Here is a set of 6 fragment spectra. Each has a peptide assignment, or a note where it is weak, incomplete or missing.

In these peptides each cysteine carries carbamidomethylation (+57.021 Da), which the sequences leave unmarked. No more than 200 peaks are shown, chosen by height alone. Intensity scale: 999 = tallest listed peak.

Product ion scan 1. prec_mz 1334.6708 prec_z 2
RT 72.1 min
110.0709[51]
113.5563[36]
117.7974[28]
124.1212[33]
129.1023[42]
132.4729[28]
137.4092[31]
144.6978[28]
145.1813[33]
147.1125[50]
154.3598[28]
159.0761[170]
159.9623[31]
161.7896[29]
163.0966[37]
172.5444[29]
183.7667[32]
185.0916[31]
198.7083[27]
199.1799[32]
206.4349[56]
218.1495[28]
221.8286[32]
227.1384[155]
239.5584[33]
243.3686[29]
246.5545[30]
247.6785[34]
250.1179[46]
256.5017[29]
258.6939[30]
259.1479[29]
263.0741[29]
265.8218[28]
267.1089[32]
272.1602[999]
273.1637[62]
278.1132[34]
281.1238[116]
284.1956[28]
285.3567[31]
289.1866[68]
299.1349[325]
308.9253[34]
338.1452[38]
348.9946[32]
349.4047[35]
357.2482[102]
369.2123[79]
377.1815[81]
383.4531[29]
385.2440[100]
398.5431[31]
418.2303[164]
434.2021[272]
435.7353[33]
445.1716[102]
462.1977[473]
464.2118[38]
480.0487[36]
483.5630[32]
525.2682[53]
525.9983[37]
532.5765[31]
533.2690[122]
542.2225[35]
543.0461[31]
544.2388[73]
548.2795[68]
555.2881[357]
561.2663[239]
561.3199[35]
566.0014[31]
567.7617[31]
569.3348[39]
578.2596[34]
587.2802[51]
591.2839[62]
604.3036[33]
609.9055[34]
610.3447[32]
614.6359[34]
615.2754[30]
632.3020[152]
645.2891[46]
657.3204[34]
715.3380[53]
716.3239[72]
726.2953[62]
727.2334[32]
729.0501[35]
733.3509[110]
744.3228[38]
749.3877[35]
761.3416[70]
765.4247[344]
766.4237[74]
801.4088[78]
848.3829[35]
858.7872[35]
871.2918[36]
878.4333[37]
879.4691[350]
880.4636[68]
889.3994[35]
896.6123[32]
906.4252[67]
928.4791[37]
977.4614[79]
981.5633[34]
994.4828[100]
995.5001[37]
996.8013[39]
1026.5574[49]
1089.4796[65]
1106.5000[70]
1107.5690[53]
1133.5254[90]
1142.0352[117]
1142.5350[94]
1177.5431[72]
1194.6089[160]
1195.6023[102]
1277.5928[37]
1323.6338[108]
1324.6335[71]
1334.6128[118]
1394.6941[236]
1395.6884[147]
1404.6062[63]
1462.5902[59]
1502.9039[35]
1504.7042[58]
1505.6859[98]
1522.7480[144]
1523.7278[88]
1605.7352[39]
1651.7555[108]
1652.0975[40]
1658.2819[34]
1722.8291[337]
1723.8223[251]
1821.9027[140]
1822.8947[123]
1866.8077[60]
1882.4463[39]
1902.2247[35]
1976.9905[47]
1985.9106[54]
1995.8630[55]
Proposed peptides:
- TGLIPSNYVAEQAESIDNPLHEAAK with an M+1 precursor (90%)
Chemical formula: C116H183N31O41; Protein: Osteoclast-stimulating factor 1 (OSTF1, Q92882)
Matched peaks:
147.1125: y1
218.1495: y2
289.1866: y3
418.2303: y4
555.2881: y5
765.4247: y7
879.4691: y8
1107.5690: y10
1194.6089: y11
1394.6941: y13
1522.7480: y14
1722.8291: y16
1821.9027: y17
159.0761: b2
272.1602: b3
385.2440: b4
129.1023: y1-H2O
977.4614: y9-NH3
1133.5254: y21-NH3^2
928.4791: b9-NH3
357.2482: a4
185.0916: int PS
250.1179: int NY-CO
267.1089: int HE
278.1132: int NY
281.1238: int PSN-H2O
284.1956: int GLI
299.1349: int PSN
338.1452: int HEA
377.1815: int NYV
462.1977: int PSNY
464.2118: int SNYV
548.2795: int PLHEA
561.2663: int PSNYV
632.3020: int PSNYVA
110.0709: imm. H
273.1637: b3 M+1
766.4237: y7 M+1
1195.6023: y11 M+1
1395.6884: y13 M+1
1723.8223: y16 M+1
1822.8947: y17 M+1

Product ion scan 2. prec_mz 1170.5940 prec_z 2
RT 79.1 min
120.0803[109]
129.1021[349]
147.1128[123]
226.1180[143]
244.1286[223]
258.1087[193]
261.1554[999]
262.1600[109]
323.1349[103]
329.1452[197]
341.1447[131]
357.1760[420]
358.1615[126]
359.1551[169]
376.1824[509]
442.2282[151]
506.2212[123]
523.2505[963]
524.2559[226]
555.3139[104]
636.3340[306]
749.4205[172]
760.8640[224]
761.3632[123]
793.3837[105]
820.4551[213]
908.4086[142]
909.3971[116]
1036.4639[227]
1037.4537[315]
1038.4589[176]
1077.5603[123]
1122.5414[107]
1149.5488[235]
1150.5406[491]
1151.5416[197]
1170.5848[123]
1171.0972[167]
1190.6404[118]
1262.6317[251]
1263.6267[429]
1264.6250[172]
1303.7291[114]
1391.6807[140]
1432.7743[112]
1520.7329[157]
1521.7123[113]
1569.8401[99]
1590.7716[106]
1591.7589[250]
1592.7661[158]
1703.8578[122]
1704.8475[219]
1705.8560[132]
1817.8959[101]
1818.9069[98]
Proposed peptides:
- IDQLEGDHQ[+0.9840]LIQEALIFDNK (99%)
Chemical formula: C103H162N26O36; Mass error: +3.8 ppm; Protein: Alpha-actinin-1 (ACTN1, P12814)
Matched peaks:
147.1128: y1
261.1554: y2
376.1824: y3
523.2505: y4
636.3340: y5
749.4205: y6
820.4551: y7
1077.5603: y9
1190.6404: y10
1303.7291: y11
1432.7743: y12
1569.8401: y13
357.1760: b3
908.4086: b8
1037.4537: b9
1150.5406: b10
1263.6267: b11
1391.6807: b12
1520.7329: b13
760.8640: b13^2
1591.7589: b14
1704.8475: b15
129.1021: y1-H2O
244.1286: y2-NH3
359.1551: y3-NH3
506.2212: y4-NH3
1122.5414: a10
1170.5848: parent^2
258.1087: int QE
329.1452: int QEA
442.2282: int IQEA
120.0803: imm. F
262.1600: y2 M+1
524.2559: y4 M+1
761.3632: b13^2 M+1
1038.4589: b9 M+1
1151.5416: b10 M+1
1264.6250: b11 M+1
1592.7661: b14 M+1
1705.8560: b15 M+1

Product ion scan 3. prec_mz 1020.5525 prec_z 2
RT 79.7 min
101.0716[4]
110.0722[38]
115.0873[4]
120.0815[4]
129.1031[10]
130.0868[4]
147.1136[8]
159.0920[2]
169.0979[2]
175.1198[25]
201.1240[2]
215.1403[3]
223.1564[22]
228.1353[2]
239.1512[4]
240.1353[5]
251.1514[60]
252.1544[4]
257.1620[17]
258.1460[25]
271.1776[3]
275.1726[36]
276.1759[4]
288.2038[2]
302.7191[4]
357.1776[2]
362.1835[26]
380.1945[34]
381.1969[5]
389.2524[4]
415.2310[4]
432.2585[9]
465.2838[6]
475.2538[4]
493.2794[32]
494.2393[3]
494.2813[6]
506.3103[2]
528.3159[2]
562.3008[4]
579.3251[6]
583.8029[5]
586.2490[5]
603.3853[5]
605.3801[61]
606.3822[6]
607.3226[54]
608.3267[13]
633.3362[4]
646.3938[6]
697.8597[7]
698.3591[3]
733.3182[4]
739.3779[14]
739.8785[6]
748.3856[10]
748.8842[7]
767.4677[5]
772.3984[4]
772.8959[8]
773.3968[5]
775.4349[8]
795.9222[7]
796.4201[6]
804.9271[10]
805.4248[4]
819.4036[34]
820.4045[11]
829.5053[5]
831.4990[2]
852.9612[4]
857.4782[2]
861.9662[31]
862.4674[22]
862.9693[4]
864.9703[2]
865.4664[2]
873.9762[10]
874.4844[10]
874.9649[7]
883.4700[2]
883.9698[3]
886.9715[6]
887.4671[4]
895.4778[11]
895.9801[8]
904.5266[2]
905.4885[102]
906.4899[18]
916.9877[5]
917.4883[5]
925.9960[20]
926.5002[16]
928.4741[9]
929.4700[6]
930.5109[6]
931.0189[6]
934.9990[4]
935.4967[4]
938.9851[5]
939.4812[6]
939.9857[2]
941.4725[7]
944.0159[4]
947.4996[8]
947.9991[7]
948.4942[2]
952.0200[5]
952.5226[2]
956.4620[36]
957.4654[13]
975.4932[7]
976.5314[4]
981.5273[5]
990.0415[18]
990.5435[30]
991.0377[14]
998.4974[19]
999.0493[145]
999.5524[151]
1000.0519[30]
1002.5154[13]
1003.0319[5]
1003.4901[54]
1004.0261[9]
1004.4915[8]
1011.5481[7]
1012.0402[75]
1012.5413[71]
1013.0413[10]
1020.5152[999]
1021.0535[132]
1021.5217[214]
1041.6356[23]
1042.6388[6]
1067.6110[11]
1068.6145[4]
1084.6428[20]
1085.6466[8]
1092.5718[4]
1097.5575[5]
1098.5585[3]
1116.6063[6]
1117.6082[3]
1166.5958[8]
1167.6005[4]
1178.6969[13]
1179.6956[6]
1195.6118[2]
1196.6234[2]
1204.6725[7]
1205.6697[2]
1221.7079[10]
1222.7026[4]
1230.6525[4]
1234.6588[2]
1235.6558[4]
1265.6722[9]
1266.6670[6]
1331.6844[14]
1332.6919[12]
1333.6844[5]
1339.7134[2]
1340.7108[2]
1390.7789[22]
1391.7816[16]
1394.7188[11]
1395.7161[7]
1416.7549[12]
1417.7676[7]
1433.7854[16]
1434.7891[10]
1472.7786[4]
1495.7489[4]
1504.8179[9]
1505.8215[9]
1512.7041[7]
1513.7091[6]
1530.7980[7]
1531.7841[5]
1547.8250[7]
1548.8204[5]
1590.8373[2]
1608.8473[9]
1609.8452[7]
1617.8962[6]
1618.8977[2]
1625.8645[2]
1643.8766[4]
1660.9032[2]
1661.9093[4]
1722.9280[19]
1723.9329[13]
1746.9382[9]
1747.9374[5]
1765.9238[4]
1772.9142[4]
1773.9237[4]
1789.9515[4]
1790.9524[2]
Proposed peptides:
- HLEINPDHPIVETLR[+0.9840]QK (50%)
- HLEINPDHPIVETLRQ[+0.9840]K (45%)
Localization is not certain.
Protein: Heat shock protein HSP 90-beta (HSP90AB1, P08238)
Matched peaks (top candidate):
147.1136: y1
275.1726: y2
432.2585: y3
646.3938: y5
775.4349: y6
1084.6428: y9
1221.7079: y10
1433.7854: y12
1547.8250: y13
1660.9032: y14
1789.9515: y15
895.4778: y15^2
952.0200: y16^2
251.1514: b2
380.1945: b3
493.2794: b4
607.3226: b5
819.4036: b7
956.4620: b8
1166.5958: b10
583.8029: b10^2
1265.6722: b11
633.3362: b11^2
1394.7188: b12
697.8597: b12^2
1495.7489: b13
748.3856: b13^2
1608.8473: b14
804.9271: b14^2
1765.9238: b15
883.4700: b15^2
947.4996: b16^2
129.1031: y1-H2O
130.0868: y1-NH3
257.1620: y2-H2O
258.1460: y2-NH3
415.2310: y3-NH3
528.3159: y4-NH3
857.4782: y7-NH3
1067.6110: y9-NH3
1204.6725: y10-NH3
1416.7549: y12-NH3
1530.7980: y13-NH3
1643.8766: y14-NH3
1772.9142: y15-NH3
886.9715: y15-NH3^2
362.1835: b3-H2O
739.3779: b13-H2O^2
1590.8373: b14-H2O
795.9222: b14-H2O^2
938.9851: b16-NH3^2
223.1564: a2
465.2838: a4
579.3251: a5
928.4741: a8
1011.5481: parent-H2O^2
1012.0402: parent-NH3^2
215.1403: int TL
228.1353: int IN
271.1776: int LR[+0.9840]
357.1776: int EIN
101.0716: imm. Q
110.0722: imm. H
252.1544: b2 M+1
276.1759: y2 M+1
381.1969: b3 M+1
494.2813: b4 M+1
608.3267: b5 M+1
698.3591: b12^2 M+1
739.8785: b13-H2O^2 M+1
748.8842: b13^2 M+1
796.4201: b14-H2O^2 M+1
805.4248: b14^2 M+1
820.4045: b7 M+1
883.9698: b15^2 M+1
887.4671: y15-NH3^2 M+1
895.9801: y15^2 M+1
929.4700: a8 M+1
939.4812: b16-NH3^2 M+1
939.9857: b16-NH3^2 M+2
947.9991: b16^2 M+1
948.4942: b16^2 M+2
952.5226: y16^2 M+1
957.4654: b8 M+1
1012.5413: parent-NH3^2 M+1
1013.0413: parent-NH3^2 M+2
1068.6145: y9-NH3 M+1
1085.6466: y9 M+1
1167.6005: b10 M+1
1205.6697: y10-NH3 M+1
1222.7026: y10 M+1
1266.6670: b11 M+1
1395.7161: b12 M+1
1417.7676: y12-NH3 M+1
1434.7891: y12 M+1
1548.8204: y13 M+1
1609.8452: b14 M+1
1773.9237: y15-NH3 M+1
1790.9524: y15 M+1

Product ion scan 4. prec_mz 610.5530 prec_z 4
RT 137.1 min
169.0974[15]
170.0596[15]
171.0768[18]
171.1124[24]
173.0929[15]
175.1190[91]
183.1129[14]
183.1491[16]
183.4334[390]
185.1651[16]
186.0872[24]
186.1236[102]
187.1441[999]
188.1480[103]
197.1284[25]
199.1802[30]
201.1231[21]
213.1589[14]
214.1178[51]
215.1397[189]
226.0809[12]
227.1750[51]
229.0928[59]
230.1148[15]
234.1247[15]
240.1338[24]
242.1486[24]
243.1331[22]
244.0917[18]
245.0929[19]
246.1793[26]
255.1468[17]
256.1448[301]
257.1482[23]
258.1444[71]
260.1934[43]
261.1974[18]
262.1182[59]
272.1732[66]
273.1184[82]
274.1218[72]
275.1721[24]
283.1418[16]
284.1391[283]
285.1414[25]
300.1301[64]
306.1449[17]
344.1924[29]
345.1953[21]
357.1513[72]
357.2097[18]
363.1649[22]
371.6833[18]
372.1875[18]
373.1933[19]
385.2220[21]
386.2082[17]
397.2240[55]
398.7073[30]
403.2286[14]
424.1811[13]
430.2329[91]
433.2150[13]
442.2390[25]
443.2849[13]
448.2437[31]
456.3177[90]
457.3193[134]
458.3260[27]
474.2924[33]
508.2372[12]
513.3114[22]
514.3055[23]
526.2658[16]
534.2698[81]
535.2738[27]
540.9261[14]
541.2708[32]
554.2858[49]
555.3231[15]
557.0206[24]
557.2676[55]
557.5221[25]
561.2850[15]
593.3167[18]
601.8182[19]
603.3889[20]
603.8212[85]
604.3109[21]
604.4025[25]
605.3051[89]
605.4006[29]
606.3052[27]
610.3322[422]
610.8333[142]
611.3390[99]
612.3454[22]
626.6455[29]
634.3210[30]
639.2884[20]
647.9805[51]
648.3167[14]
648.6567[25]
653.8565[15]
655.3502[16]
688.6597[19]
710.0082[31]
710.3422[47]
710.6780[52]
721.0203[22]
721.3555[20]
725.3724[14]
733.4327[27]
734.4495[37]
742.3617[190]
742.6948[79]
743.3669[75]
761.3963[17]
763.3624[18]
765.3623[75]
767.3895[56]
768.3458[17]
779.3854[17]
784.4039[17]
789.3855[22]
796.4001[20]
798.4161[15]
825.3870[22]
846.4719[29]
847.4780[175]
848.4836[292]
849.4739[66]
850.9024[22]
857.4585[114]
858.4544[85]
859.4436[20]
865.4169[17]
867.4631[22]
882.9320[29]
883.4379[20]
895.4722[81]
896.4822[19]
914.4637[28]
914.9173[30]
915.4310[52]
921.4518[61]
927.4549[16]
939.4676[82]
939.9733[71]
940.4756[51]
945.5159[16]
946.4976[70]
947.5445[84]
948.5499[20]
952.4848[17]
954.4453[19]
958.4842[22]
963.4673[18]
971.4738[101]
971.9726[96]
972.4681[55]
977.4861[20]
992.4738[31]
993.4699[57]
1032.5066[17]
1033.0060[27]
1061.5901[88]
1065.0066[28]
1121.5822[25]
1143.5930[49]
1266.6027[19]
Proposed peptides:
- TIPWLENRVPENTM[+15.9949]HAMQQK (90%)
Chemical formula: C105H167N31O32S2; Mass error: -0.2 ppm; Protein: Alpha-actinin-1 (ACTN1, P12814)
Matched peaks:
275.1721: y2
403.2286: y3
534.2698: y4
605.3051: y5
742.3617: y6
371.6833: y6^2
914.9173: y15^2
971.4738: y16^2
647.9805: y16^3
710.0082: y17^3
557.0206: y18^4
215.1397: b2
725.3724: b12^2
258.1444: y2-NH3
385.2220: y3-H2O
386.2082: y3-NH3
882.9320: y15-CH4SO^2
939.4676: y16-CH4SO^2
197.1284: b2-H2O
767.3895: b13-NH3^2
187.1441: a2
397.2240: int IPW
526.2658: int PWLE
188.1480: a2 M+1
535.2738: y4 M+1
557.2676: y18^4 M+1
557.5221: y18^4 M+2
606.3052: y5 M+1
648.3167: y16^3 M+1
648.6567: y16^3 M+2
710.3422: y17^3 M+1
710.6780: y17^3 M+2
743.3669: y6 M+1
883.4379: y15-CH4SO^2 M+1
939.9733: y16-CH4SO^2 M+1
940.4756: y16-CH4SO^2 M+2
971.9726: y16^2 M+1
972.4681: y16^2 M+2

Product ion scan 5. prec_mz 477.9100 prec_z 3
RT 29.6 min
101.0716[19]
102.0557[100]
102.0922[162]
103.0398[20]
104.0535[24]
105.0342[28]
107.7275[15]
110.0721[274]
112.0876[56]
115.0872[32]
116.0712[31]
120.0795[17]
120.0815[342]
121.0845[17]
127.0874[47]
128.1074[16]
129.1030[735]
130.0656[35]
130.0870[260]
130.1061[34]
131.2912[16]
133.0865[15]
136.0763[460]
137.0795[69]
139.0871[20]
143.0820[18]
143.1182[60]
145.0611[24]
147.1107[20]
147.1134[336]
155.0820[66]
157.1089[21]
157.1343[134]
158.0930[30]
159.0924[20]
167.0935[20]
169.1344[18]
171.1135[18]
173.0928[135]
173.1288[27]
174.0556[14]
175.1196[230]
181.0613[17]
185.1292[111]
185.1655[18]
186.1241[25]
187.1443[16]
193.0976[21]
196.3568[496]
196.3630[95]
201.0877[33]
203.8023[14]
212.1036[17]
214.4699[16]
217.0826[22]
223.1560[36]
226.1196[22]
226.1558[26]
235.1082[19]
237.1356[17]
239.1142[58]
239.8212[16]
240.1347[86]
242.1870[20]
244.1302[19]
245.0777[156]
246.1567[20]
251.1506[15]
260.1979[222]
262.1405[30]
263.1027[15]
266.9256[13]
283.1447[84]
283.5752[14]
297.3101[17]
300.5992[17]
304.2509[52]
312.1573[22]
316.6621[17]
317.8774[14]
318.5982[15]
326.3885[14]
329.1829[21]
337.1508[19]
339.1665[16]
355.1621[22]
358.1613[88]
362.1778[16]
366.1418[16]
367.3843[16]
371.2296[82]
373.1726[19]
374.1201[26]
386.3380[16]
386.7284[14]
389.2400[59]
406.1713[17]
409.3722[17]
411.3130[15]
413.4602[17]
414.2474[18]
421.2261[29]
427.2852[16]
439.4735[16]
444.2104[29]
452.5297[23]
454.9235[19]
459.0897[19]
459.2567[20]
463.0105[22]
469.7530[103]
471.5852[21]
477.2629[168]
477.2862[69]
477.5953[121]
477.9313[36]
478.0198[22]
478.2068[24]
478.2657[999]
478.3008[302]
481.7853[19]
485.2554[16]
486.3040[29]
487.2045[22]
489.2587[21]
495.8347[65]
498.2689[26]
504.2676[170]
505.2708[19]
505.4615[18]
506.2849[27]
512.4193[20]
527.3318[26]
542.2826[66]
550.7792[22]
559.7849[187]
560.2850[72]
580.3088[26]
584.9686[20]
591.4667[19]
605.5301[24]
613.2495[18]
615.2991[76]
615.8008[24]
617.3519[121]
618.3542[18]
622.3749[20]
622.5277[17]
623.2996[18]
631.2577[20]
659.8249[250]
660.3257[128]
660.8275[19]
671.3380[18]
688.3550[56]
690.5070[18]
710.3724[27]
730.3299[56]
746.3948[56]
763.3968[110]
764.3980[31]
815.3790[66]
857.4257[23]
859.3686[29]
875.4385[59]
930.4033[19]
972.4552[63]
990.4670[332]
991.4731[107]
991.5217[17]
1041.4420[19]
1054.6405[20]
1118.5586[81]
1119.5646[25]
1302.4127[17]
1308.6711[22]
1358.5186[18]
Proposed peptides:
- IAEKDEEIDQ[+0.9840]LK (45%)
- IAEKDEELDQ[+0.9840]LK (45%)
The I/L forms fit the peaks equally well.
Matched peaks (top candidate):
147.1134: y1
260.1979: y2
389.2400: y3
504.2676: y4
617.3519: y5
746.3948: y6
875.4385: y7
990.4670: y8
1118.5586: y9
559.7849: y9^2
659.8249: y11^2
185.1292: b2
815.3790: b7
129.1030: y1-H2O
130.0870: y1-NH3
242.1870: y2-H2O
371.2296: y3-H2O
857.4257: y7-H2O
972.4552: y8-H2O
550.7792: y9-H2O^2
615.2991: y10-H2O^2
157.1343: a2
329.1829: int AEK
355.1621: int EKD-H2O
358.1613: int EID
373.1726: int EKD
374.1201: int DEE
444.2104: int AEKD
487.2045: int DEEI
102.0557: imm. E
130.1061: y1-H2O M+1
505.2708: y4 M+1
560.2850: y9^2 M+1
615.8008: y10-H2O^2 M+1
618.3542: y5 M+1
660.3257: y11^2 M+1
660.8275: y11^2 M+2
991.4731: y8 M+1
1119.5646: y9 M+1

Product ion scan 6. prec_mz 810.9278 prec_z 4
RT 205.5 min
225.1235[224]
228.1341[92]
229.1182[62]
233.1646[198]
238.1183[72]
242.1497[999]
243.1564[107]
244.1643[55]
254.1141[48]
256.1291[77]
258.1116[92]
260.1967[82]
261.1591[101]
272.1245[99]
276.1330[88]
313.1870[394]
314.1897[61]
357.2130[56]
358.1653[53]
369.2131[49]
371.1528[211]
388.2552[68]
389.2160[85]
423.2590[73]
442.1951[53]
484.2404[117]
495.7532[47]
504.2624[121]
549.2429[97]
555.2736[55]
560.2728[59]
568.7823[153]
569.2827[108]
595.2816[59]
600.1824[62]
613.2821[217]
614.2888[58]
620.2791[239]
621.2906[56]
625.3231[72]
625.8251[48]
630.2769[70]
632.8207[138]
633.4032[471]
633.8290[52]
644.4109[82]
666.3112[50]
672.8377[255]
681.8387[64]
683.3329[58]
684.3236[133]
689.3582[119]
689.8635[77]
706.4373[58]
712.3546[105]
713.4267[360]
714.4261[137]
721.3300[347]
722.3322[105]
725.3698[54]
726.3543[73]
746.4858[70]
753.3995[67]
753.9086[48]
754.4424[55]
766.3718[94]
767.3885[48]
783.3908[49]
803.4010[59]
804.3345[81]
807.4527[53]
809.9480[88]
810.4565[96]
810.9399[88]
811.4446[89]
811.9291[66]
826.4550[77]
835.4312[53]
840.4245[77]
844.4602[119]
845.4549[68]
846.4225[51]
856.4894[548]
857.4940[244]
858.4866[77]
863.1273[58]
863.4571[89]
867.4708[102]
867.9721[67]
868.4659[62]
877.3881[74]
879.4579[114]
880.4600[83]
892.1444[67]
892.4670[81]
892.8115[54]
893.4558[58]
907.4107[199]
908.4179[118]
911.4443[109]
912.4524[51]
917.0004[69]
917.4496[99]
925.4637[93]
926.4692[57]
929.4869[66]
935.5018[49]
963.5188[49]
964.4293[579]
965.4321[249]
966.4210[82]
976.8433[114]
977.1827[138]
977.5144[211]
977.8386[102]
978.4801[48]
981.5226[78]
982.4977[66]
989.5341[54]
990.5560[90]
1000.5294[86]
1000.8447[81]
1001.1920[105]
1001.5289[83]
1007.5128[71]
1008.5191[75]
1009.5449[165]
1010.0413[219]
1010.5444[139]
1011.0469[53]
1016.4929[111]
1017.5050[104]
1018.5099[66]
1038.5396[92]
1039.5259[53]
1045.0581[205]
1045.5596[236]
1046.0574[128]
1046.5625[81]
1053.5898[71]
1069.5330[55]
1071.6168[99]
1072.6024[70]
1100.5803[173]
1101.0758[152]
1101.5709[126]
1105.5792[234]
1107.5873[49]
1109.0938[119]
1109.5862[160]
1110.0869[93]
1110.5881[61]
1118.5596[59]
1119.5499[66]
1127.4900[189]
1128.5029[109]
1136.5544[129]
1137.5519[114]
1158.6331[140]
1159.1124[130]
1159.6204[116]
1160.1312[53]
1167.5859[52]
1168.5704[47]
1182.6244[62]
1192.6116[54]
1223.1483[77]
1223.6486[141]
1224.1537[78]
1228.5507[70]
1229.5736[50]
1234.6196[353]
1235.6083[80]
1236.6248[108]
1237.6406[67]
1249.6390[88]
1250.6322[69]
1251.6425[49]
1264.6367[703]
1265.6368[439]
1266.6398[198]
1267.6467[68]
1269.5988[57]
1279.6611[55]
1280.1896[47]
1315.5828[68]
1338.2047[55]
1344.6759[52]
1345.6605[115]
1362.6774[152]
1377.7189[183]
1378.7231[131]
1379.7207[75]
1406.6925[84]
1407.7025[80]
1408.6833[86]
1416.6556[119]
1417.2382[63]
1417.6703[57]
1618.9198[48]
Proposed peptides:
- IQAPSADLEVQAGQVDLKLPEGHMPEVAGLK (99%)
Chemical formula: C142H234N38O46S; Mass error: -1.2 ppm; Protein: Protein AHNAK2 (AHNAK2, Q8IVF2)
Matched peaks:
260.1967: y2
388.2552: y4
244.1643: y5^2
713.4267: y7
357.2130: y7^2
844.4602: y8
981.5226: y9
1038.5396: y10
1167.5859: y11
1264.6367: y12
632.8207: y12^2
1377.7189: y13
689.3582: y13^2
867.4708: y16^2
917.0004: y17^2
1009.5449: y19^2
1045.0581: y20^2
1109.0938: y21^2
1158.6331: y22^2
1223.1483: y23^2
976.8433: y28^3
1000.5294: y29^3
242.1497: b2
313.1870: b3
683.3329: b7
925.4637: b9
826.4550: y8-H2O
963.5188: y9-H2O
1100.5803: y21-NH3^2
225.1235: b2-NH3
666.3112: b7-NH3
1007.5128: b10-NH3
228.1341: int VAG
238.1183: int APS-H2O
256.1291: int APS
484.2404: int PSADL
613.2821: int PSADLE
314.1897: b3 M+1
614.2888: int PSADLE M+1
689.8635: y13^2 M+1
714.4261: y7 M+1
867.9721: y16^2 M+1
868.4659: y16^2 M+2
926.4692: b9 M+1
977.1827: y28^3 M+1
977.5144: y28^3 M+2
1008.5191: b10-NH3 M+1
1010.0413: y19^2 M+1
1010.5444: y19^2 M+2
1011.0469: y19^2 M+3
1045.5596: y20^2 M+1
1046.0574: y20^2 M+2
1046.5625: y20^2 M+3
1101.0758: y21-NH3^2 M+1
1101.5709: y21-NH3^2 M+2
1109.5862: y21^2 M+1
1110.0869: y21^2 M+2
1110.5881: y21^2 M+3
1223.6486: y23^2 M+1
1224.1537: y23^2 M+2
1265.6368: y12 M+1
1266.6398: y12 M+2
1267.6467: y12 M+3
1378.7231: y13 M+1
1379.7207: y13 M+2
Probably co-isolated: LFQEDDEIPLYLK [z=2] - b2 261.1591, b3 389.2160, y3 423.2590, y6 746.4858, y8 990.5560, y9 1105.5792, y10 1234.6196, y11 1362.6774

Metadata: The origin of the sample is Homo sapiens. Protein digestion was performed with trypsin. How were the ions fragmented? By HCD.